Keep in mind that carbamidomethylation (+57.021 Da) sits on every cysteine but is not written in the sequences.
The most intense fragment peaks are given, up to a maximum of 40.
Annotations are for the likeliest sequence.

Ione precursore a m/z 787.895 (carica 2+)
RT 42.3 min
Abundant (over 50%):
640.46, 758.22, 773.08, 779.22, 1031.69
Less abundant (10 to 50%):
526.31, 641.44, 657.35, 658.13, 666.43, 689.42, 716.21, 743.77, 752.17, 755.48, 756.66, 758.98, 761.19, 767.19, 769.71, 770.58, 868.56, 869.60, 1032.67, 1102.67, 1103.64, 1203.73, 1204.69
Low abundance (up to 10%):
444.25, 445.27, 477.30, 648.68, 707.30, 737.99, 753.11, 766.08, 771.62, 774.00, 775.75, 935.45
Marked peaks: y4+ 477.30, b6-H2O+ 526.31, y5+ 640.46, y5+ isotope 641.44, y11++ 666.43, b7-H2O+ 689.42, y12++ 716.21, y6+ 755.48, y6+ isotope 756.66, parent-H2O++ 779.22, y7+ 868.56, y7+ isotope 869.60, b9+ 935.45, y8+ 1031.69, y8+ isotope 1032.67, y9+ 1102.67, y9+ isotope 1103.64, y10+ 1203.73, y10+ isotope 1204.69
Candidate sequences:
#1 SGVQTAYIDYSSKR - 0.99
Modified residues: none
Formula: C68H107N19O24
Monoisotopic mass: 1573.7736 Da
Bond coverage: 9 of 13
Protein match: Exosome complex component RRP40 (RRP40, Q08285)
Organism: Saccharomyces cerevisiae
Observed mass: 1573.775 Da
Order not shown by the fragments: S1-G2, S11-R14

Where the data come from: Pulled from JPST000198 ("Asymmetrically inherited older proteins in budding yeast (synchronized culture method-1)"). Origin (species): Saccharomyces cerevisiae. Recorded for this sample: material: daughter cells; treatment: alpha-factor synchronization; time: one cell cycle after G1 release; fraction: fraction 21. Proteolysis was carried out with trypsin. Which instrument? LTQ Orbitrap. Fragments were measured at unit resolution, so match them within 0.5 m/z.